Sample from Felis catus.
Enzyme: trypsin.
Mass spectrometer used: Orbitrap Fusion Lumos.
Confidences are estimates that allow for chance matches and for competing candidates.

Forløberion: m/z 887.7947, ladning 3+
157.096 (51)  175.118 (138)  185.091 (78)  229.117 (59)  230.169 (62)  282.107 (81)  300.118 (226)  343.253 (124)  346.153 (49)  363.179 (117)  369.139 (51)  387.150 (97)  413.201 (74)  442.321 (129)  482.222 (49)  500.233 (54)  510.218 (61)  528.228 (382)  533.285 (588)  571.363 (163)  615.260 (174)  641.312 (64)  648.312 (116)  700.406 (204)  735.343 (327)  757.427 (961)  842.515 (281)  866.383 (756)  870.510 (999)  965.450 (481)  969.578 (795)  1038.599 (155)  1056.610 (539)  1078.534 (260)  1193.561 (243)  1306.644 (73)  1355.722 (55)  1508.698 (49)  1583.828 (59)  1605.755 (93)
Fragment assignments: int SP-CO 157.096; y1 175.118; int SP 185.091; int VE 229.117; whole tag 230.169; int PSD-H2O 282.107; int PSD 300.118; b1 343.253; y3-NH3 346.153; y3 363.179; int SPSD 387.150; int PSDL 413.201; b2 442.321; int PSDLD 528.228; y5 533.285; b3 571.363; int PSDLDL 641.312; y6 648.312; b4 700.406; y7 735.343; b5 757.427; a6 842.515; y8 866.383; b6 870.510; y9 965.450; b7 969.578; b8-H2O 1038.599; b8 1056.610; y10 1078.534; y11 1193.561; y12 1306.644; b11 1355.722; y14 1508.698; b13 1583.828; y15 1605.755
Peptide call: [TMT6plex]-LVEEGIVSPSDLDLVMSDGLGMR
Estimated confidence: 0.99
Mods: a TMT 6/10/11-plex tag on the N-terminus | Calculated mass: 2660.3604 Da | Intensity explained: 96% | Backbone bonds with an ion: 19 of 22 | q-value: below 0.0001 | From protein: Crystallin lambda 1 (CRYL1, A0ABI7YSK2) | Location: 209-231 | Species: Felis catus